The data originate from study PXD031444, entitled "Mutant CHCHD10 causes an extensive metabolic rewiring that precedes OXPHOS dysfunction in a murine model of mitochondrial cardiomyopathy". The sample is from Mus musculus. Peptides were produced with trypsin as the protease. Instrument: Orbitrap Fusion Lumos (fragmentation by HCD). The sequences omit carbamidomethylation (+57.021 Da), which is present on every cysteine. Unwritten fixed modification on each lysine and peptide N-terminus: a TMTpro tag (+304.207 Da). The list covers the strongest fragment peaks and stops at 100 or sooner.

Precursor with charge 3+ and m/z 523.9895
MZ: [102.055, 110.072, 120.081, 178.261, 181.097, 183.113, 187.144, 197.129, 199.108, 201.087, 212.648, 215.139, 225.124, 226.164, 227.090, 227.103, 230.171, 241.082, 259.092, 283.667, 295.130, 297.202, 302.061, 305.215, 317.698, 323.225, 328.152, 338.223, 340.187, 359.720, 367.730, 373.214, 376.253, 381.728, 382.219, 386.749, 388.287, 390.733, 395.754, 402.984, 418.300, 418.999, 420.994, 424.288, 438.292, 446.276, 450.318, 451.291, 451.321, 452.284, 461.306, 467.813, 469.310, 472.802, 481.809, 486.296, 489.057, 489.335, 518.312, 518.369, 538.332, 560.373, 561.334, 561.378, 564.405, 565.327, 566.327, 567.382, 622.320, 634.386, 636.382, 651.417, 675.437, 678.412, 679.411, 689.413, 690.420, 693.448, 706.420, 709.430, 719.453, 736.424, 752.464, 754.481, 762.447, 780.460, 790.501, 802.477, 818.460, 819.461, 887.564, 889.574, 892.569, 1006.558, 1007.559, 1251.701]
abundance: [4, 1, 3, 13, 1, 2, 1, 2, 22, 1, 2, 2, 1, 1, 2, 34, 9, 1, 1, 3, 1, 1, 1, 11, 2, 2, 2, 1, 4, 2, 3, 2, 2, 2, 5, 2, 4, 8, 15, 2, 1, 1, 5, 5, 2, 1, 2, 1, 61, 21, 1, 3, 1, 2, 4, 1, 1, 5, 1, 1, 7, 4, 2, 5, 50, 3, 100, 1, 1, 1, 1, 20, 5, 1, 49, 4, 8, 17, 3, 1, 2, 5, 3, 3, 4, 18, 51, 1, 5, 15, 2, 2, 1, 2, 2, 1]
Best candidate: FNITPEIK [very strong]
Mass error: +2.8 ppm
Intensity explained: 75%
Backbone bonds with an ion: 7 of 7
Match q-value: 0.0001
Source protein: Carnitine O-acetyltransferase (Crat, P47934)
Explained peaks: 102.06 [immonium E], 120.08 [immonium F], 181.10 [internal-TP-H2O], 187.14 [internal-IT-CO], 197.13 [internal-IT-H2O], 199.11 [internal-TP], 215.14 [internal-IT], 226.16 [y1^2], 227.10 [internal-PE], 305.22 [cleaved tag], 328.15 [internal-TPE], 338.22 [y3-H2O^2], 340.19 [internal-PEI], 386.75 [y4-H2O^2], 395.75 [y4^2], 424.29 [a1], 446.28 [y5^2], 451.32 [y1], 452.28 [b1], 518.31 [precursor-NH3^3], 538.33 [a2], 564.41 [y2], 566.33 [b2], 651.42 [a3], 675.44 [y3-H2O], 679.41 [b3], 693.45 [y3], 752.46 [a4], 762.45 [b4-H2O], 780.46 [b4], 790.50 [y4], 1006.56 [b6], 1007.56 [b6 M+1]